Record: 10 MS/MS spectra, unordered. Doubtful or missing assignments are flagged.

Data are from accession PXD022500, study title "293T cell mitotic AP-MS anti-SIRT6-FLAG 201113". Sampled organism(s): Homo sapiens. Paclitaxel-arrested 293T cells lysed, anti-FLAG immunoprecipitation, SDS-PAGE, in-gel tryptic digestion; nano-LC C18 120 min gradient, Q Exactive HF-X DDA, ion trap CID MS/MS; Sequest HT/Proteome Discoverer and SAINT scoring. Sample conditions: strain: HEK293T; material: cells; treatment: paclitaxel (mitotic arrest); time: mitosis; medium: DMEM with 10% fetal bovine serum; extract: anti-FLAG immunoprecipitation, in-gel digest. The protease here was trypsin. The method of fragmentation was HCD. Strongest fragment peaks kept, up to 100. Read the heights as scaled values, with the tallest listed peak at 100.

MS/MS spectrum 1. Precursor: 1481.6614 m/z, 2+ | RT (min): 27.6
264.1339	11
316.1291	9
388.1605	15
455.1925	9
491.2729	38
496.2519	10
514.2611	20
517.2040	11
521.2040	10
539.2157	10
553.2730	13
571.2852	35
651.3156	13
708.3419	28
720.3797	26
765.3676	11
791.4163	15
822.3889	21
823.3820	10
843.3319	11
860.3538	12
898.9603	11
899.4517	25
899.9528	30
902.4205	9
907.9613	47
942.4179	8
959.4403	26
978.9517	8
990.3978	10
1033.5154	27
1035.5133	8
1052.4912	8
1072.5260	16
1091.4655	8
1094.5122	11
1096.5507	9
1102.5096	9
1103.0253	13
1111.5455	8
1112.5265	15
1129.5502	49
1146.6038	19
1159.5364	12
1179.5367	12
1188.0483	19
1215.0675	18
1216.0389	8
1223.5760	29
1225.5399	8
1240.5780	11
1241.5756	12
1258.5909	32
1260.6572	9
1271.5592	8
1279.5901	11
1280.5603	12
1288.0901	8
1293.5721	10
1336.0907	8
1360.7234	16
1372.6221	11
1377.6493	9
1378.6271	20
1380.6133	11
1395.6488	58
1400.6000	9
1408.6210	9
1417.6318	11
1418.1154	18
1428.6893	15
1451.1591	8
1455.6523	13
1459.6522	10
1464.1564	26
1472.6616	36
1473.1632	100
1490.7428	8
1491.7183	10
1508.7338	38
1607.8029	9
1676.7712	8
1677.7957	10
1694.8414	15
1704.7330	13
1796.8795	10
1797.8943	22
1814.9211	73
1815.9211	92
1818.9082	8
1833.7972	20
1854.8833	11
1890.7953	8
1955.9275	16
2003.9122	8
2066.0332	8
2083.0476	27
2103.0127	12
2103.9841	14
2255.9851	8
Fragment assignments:
ion	m/z
y4	514.2611
y5	708.3419
y6	822.3889
y7	959.4403
y8	1072.5260
y9	1129.5502
y10	1258.5909
y11	1395.6488
y12	1508.7338
y13	1607.8029
y14	1694.8414
y15	1854.8833
y16	1955.9275
y17	2103.0127
y18 2+	1102.5096
y19 2+	1159.5364
y20 2+	1188.0483
y21 2+	1223.5760
y22 2+	1288.0901
b3	388.1605
b4	517.2040
b8	860.3538
b15	1704.7330
b16	1833.7972
b17	1890.7953
b18	2003.9122
b22 2+	1293.5721
b24 2+	1408.6210
y4-H2O	496.2519
y7-NH3	942.4179
y9-H2O	1111.5455
y9-NH3	1112.5265
y10-H2O	1240.5780
y10-NH3	1241.5756
y11-H2O	1377.6493
y11-NH3	1378.6271
y12-H2O	1490.7428
y12-NH3	1491.7183
y14-NH3	1677.7957
y20-NH3 2+	1179.5367
y21-NH3 2+	1215.0675
y22-NH3 2+	1279.5901
y23-NH3 2+	1372.6221
b8-NH3	843.3319
b9-NH3	990.3978
b21-H2O 2+	1216.0389
precursor-H2O 2+	1472.6616
precursor-NH3 2+	1473.1632
internal WE	316.1291
What it could be:
  SNWEAGNTFTC(cam)SVLHEGLHNH(cam)HTEK | very low
  SNWEAGNTFTC(cam)SVLHEGLHNHH(cam)TEK | very low
Localization is not certain.

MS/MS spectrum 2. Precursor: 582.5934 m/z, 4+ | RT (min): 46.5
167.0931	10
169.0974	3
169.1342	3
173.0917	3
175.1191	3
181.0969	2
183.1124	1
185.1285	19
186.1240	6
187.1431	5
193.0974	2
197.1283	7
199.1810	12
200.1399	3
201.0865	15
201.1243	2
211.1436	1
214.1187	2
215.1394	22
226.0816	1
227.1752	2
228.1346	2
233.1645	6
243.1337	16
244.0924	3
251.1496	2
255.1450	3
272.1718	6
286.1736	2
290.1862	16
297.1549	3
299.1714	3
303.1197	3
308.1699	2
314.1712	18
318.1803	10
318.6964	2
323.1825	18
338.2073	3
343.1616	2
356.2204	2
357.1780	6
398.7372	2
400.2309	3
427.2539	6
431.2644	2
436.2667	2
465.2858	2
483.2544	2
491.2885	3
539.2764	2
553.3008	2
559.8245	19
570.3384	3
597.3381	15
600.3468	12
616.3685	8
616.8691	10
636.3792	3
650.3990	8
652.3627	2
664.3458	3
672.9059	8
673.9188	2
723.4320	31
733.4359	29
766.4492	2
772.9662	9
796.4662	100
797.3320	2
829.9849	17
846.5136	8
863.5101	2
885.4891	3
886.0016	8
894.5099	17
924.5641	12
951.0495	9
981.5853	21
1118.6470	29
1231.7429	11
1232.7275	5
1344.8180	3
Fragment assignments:
ion	m/z
y1	175.1191
y2	272.1718
y3	400.2309
y5	600.3468
y7	796.4662
y7 2+	398.7372
y8	981.5853
y9	1118.6470
y9 2+	559.8245
y10 2+	616.3685
y11	1344.8180
y11 2+	672.9059
y12 2+	723.4320
y13 2+	772.9662
y14 2+	829.9849
y15 2+	894.5099
y16 2+	951.0495
b2	185.1285
b3	314.1712
b4	427.2539
b13 2+	766.4492
y2-NH3	255.1450
y15-NH3 2+	886.0016
a3	286.1736
internal PV-CO	169.1342
internal AE-CO	173.0917
internal VT-H2O	183.1124
internal NV-CO	186.1240
internal TL-CO	187.1431
internal PV	197.1283
internal LL-CO	199.1810
internal AE	201.0865
internal VT	201.1243
internal NV	214.1187
internal TL	215.1394
internal EN-H2O	226.0816
internal LL	227.1752
internal EL	243.1337
internal EN	244.0924
internal IH	251.1496
internal HK(cam)	323.1825
internal ELL-H2O	338.2073
internal ENV	343.1616
internal ELL	356.2204
internal LEN	357.1780
internal IHK(cam)	436.2667
internal TLIH	465.2858
y10 2+ 13C	616.8691
What it could be:
  IAELLENVTLIHK(cam)PVSLQPR | low
  IAELLENVTLIH(cam)KPVSLQPR | very low
Localization is not certain.

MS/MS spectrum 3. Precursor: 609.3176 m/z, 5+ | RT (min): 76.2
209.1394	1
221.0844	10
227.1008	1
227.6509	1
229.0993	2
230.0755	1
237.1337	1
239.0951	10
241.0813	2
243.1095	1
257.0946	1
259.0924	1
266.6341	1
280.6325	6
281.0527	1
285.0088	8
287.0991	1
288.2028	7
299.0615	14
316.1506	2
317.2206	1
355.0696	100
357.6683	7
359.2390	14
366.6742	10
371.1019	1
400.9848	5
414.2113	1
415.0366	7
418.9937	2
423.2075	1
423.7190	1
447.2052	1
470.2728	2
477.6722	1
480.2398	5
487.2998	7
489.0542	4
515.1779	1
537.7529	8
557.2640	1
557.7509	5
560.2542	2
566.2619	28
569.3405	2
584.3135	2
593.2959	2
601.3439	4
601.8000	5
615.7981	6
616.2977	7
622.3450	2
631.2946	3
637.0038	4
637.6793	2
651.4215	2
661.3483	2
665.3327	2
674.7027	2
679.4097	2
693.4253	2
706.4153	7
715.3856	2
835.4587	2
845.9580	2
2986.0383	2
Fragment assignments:
ion	m/z
b2	237.1337
b5	560.2542
b5 2+	280.6325
b6	631.2946
b6 2+	316.1506
b7 2+	357.6683
b8 2+	414.2113
a2	209.1394
What it could be:
  HVDAHAT(-h2o)LSDGVVVQVM(ox)GLLSNSGQPERK | very low
  HVDAHATLSD(-h2o)GVVVQVM(ox)GLLSNSGQPERK | very low
Localization is not certain.

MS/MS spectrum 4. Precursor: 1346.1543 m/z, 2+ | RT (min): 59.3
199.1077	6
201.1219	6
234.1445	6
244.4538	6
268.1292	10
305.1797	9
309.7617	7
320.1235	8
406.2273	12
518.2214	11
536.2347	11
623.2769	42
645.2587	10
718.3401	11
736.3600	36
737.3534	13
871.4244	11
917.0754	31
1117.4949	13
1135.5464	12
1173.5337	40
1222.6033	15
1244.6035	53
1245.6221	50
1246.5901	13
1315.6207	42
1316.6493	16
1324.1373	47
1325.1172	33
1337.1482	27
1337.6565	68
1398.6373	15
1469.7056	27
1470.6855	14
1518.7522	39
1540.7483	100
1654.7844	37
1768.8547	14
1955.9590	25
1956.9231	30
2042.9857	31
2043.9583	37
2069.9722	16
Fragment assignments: no assignments
What it could be: unknown

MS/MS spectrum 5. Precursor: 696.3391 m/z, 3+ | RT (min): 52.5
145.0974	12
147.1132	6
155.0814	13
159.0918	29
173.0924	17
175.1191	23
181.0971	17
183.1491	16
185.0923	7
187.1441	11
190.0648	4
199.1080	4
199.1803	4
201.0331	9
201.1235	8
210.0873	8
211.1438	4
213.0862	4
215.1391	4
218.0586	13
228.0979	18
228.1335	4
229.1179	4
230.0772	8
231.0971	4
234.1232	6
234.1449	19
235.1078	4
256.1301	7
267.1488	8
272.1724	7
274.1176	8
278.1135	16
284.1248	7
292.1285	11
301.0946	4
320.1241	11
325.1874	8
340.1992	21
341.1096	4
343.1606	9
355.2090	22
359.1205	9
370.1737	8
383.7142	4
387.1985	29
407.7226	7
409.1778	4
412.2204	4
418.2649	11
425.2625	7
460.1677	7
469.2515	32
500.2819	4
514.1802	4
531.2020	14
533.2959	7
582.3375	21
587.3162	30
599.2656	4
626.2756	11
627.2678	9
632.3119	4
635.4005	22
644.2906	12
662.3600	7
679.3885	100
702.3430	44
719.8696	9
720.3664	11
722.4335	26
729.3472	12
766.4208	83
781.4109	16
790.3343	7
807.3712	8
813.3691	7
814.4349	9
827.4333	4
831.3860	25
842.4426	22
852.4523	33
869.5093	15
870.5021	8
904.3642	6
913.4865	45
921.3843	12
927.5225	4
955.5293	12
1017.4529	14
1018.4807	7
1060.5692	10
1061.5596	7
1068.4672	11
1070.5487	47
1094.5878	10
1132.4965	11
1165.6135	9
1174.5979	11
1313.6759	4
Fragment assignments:
ion	m/z
y1	175.1191
y3	387.1985
y4	500.2819
y5	587.3162
y6	702.3430
y7	831.3860
y8	1017.4529
y9	1132.4965
b6	729.3472
b7	842.4426
b8	955.5293
b9	1070.5487
y3-NH3	370.1737
y6-NH3 2+	343.1606
y7-H2O	813.3691
b8-H2O 2+	469.2515
a8	927.5225
imm. W	159.0918
What it could be:
  (cam)-GELRDTILDWEDSLPDR | very low
  GELRD(cam)TILDWEDSLPDR | very low
  GE(cam)LRDTILDWEDSLPDR | very low
Localization is not certain.

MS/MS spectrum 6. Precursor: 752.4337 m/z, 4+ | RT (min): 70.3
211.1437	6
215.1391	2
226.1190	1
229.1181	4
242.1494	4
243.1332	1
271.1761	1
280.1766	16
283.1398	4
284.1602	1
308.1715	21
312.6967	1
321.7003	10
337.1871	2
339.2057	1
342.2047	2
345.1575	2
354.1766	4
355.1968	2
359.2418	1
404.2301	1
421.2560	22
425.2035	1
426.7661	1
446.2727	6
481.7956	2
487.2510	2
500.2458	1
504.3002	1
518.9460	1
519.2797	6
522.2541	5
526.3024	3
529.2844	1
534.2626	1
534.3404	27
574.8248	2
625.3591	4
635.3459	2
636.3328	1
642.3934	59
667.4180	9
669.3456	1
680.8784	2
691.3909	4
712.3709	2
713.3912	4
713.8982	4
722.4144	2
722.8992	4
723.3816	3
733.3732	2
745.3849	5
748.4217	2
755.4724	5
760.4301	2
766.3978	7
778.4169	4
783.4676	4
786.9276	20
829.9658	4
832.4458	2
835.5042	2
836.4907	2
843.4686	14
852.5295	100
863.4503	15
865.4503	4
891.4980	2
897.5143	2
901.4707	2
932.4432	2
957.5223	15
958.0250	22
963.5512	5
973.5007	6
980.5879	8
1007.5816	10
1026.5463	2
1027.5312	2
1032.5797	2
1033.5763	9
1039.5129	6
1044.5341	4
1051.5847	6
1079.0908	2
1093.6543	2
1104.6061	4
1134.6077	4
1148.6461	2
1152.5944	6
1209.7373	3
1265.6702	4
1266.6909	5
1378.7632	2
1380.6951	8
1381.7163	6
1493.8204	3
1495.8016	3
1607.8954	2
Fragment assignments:
ion	m/z
y3	359.2418
y4	446.2727
y6	642.3934
y6 2+	321.7003
y7	755.4724
y8	852.5295
y8 2+	426.7661
y9	980.5879
b2	308.1715
b3	421.2560
b4	534.3404
b6	760.4301
b8	1051.5847
b8 2+	526.3024
b9	1148.6461
b9 2+	574.8248
b12 2+	722.4144
b13 2+	786.9276
b14 2+	843.4686
b16 2+	957.5223
y2-NH3	271.1761
y6-NH3	625.3591
y6-H2O 2+	312.6967
y8-NH3	835.5042
y9-NH3	963.5512
y9-H2O 2+	481.7956
b8-H2O	1033.5763
b12-H2O 2+	713.3912
b12-NH3 2+	713.8982
b13-NH3 2+	778.4169
b15-NH3 2+	891.4980
a2	280.1766
internal LP	211.1437
internal EL-CO	215.1391
internal QP	226.1190
internal LD	229.1181
internal LQ	242.1494
internal EL	243.1332
internal PVS	284.1602
internal PEK-H2O	337.1871
internal LQP	339.2057
internal LLD	342.2047
internal PEK	355.1968
internal PPTE	425.2035
internal PPPTE	522.2541
internal PTELLD	669.3456
internal PEKYPP	712.3709
b16 2+ 13C	958.0250
What it could be:
  (cam)-HLILPEKYPPPTELLDLQPLPVSALR | low
  H(cam)LILPEKYPPPTELLDLQPLPVSALR | very low
Localization is not certain.

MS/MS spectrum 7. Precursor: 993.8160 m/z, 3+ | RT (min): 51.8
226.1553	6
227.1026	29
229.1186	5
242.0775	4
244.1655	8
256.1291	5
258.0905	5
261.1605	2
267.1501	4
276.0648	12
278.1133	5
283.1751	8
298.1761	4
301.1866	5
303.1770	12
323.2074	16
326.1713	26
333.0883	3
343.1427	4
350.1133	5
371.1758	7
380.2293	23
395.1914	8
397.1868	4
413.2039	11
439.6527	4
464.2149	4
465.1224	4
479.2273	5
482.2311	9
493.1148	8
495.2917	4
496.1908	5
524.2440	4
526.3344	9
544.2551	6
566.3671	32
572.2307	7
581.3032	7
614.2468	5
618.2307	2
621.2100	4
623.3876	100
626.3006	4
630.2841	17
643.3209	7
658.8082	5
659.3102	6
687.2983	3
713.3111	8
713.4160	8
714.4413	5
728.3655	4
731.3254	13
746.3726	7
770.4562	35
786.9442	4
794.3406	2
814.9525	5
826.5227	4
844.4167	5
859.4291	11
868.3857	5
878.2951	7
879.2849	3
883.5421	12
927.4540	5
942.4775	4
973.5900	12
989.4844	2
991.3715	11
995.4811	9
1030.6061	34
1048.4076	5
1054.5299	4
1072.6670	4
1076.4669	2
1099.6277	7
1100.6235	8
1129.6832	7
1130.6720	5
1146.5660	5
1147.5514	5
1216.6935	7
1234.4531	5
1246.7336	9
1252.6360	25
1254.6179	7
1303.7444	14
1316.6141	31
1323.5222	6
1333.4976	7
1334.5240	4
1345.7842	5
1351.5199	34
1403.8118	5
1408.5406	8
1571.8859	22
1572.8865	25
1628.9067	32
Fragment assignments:
ion	m/z
y2	244.1655
y4	526.3344
y5	623.3876
y6	770.4562
y7	883.5421
y8	1030.6061
y9	1129.6832
y10	1216.6935
y11	1303.7444
y14	1628.9067
y14 2+	814.9525
b2	276.0648
b3	333.0883
b4	493.1148
b5	621.2100
b7	878.2951
b7 2+	439.6527
b8	991.3715
b8 2+	496.1908
b11	1351.5199
y2-H2O	226.1553
b10-H2O	1234.4531
b10-NH3 2+	618.2307
b11-H2O	1333.4976
b11-NH3	1334.5240
a4	465.1224
a11	1323.5222
internal TVP	298.1761
internal VPE	326.1713
internal PC(cam)I	371.1758
internal PPK(cam)	380.2293
internal PEVS	413.2039
internal PC(cam)IC(cam)TV	731.3254
What it could be:
  DC(cam)GC(cam)KPC(cam)IC(cam)TVPEVSSVFIFPPK(cam)PK | moderate
  DC(cam)GC(cam)KPC(cam)IC(cam)TVPEVSSVFIFPPKPK(cam) | very low
Localization is not certain.

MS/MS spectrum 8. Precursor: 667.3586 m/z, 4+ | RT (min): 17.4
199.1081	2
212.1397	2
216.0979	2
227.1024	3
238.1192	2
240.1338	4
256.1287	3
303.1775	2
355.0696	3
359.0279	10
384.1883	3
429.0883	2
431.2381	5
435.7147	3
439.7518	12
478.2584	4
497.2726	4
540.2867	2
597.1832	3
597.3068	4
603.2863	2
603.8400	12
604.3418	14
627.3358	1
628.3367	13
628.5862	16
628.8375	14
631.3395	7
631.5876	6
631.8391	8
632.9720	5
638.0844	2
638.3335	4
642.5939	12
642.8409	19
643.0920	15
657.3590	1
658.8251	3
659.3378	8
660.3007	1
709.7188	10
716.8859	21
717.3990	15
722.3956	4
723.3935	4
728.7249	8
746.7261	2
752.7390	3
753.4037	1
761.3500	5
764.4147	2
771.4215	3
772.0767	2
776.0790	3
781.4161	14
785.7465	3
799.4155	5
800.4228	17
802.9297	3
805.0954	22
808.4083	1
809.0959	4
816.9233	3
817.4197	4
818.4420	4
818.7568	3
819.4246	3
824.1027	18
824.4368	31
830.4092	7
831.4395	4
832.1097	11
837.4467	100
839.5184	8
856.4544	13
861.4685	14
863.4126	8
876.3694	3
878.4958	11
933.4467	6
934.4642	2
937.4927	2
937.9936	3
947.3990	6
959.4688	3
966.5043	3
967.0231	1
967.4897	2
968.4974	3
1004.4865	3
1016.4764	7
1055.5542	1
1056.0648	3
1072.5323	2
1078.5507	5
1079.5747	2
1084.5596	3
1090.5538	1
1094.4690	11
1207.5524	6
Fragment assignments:
ion	m/z
y2	303.1775
y7	878.4958
y7 2+	439.7518
y10 2+	603.8400
y12 2+	716.8859
y12 3+	478.2584
y16 2+	937.4927
y18 3+	709.7188
y20 3+	781.4161
y21 3+	805.0954
y22 3+	837.4467
y22 4+	628.3367
b22 3+	831.4395
y6-NH3	764.4147
y7-NH3	861.4685
y7-NH3 2+	431.2381
y18-NH3 2+	1055.5542
internal PAS-H2O	238.1192
internal PAS	256.1287
internal PASQ	384.1883
y10 2+ 13C	604.3418
y22 4+ 13C	628.5862
y22 4+ 13C2	628.8375
y16 2+ 13C	937.9936
y18-NH3 2+ 13C	1056.0648
What it could be:
  (cam)-VPASQPRPESKPESQIPPQRPQR | low

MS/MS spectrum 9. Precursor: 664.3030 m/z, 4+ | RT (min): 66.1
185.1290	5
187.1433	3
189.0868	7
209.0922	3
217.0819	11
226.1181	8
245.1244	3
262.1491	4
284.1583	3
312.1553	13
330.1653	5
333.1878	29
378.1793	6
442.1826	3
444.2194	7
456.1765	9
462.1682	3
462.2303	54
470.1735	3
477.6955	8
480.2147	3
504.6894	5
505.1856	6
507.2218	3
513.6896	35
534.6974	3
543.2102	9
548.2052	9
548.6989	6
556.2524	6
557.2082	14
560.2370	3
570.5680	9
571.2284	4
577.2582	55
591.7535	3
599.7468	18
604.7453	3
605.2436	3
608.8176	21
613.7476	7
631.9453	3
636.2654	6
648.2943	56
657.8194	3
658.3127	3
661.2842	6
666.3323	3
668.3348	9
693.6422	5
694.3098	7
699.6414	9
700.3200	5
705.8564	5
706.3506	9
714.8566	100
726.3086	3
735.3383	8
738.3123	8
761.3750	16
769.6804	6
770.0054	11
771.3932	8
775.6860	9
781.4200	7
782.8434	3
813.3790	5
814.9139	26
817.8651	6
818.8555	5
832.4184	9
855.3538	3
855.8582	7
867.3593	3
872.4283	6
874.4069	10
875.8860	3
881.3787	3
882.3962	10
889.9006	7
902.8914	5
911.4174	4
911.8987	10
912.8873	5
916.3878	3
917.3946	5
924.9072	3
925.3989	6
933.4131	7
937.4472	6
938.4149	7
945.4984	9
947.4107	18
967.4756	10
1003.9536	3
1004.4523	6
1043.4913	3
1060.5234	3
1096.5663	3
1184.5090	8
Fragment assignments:
ion	m/z
y2	262.1491
y3	333.1878
y4	462.2303
y5	577.2582
y6	648.2943
y7	761.3750
y8	832.4184
y9	945.4984
y10	1060.5234
y11 2+	608.8176
y12 2+	666.3323
y13 2+	714.8566
y14 2+	771.3932
y15 2+	814.9139
y16 2+	872.4283
y20 3+	775.6860
y21 3+	813.3790
b2	217.0819
b3	330.1653
b14 2+	855.3538
b15 2+	911.8987
b16 2+	947.4107
b17 2+	1003.9536
y2-NH3	245.1244
y4-H2O	444.2194
y10-NH3	1043.4913
y12-NH3 2+	657.8194
y13-H2O 2+	705.8564
y13-NH3 2+	706.3506
b3-H2O	312.1553
b15-H2O 2+	902.8914
b16-H2O 2+	938.4149
a2	189.0868
internal LA	185.1290
internal PDRDLA	668.3348
b17 2+ 13C	1004.4523
What it could be:
  DTILDWEDSLPDRDLALADEASR with a calcium ion in place of two protons (+37.947 Da) (unlocalised) | high
Source protein: NAD-dependent protein deacylase sirtuin-6 (SIRT6, Q8N6T7)

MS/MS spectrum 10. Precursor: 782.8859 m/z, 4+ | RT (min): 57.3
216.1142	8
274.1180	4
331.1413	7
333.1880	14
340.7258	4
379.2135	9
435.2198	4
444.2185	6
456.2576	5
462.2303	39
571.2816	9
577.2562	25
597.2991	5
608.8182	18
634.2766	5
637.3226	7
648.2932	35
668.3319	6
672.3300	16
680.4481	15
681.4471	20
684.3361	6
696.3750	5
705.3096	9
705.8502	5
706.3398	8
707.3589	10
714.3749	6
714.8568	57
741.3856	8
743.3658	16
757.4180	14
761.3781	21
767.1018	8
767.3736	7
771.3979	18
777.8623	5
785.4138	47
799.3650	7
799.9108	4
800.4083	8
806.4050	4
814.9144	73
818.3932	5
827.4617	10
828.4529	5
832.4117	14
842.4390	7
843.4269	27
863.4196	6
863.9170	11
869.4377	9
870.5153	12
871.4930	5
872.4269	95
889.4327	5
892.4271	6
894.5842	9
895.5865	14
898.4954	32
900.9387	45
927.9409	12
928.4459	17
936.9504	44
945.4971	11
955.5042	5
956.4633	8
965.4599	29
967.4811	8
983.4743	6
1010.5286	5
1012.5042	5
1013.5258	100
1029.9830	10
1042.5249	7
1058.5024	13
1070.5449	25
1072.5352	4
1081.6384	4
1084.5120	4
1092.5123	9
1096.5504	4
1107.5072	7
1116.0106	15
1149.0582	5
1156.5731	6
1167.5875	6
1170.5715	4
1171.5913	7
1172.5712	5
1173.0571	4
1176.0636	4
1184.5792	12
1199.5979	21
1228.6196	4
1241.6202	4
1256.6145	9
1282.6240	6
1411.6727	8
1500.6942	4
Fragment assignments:
ion	m/z
y3	333.1880
y4	462.2303
y5	577.2562
y6	648.2932
y7	761.3781
y8	832.4117
y9	945.4971
y11 2+	608.8182
y13 2+	714.8568
y14 2+	771.3979
y15 2+	814.9144
y16 2+	900.9387
y17 2+	965.4599
y18 2+	1058.5024
y19 2+	1116.0106
b4	456.2576
b5	571.2816
b6	672.3300
b7	785.4138
b8	898.4954
b9	1013.5258
b10	1199.5979
b12	1500.6942
b18 2+	1092.5123
b19 2+	1149.0582
b20 2+	1184.5792
b25 3+	956.4633
y4-H2O	444.2185
y7-H2O	743.3658
y13-NH3	1411.6727
y13-H2O 2+	705.8502
y13-NH3 2+	706.3398
y15-NH3 2+	806.4050
y16-NH3 2+	892.4271
y19-NH3 2+	1107.5072
b20-NH3 2+	1176.0636
a7	757.4180
internal PDRDL	597.2991
internal PDRDLA	668.3319
What it could be:
  GELRDTILDWED(cam)SLPDRDLALADEASR | very low
  GELRDTILDWE(cam)DSLPDRDLALADEASR | very low
Localization is not certain.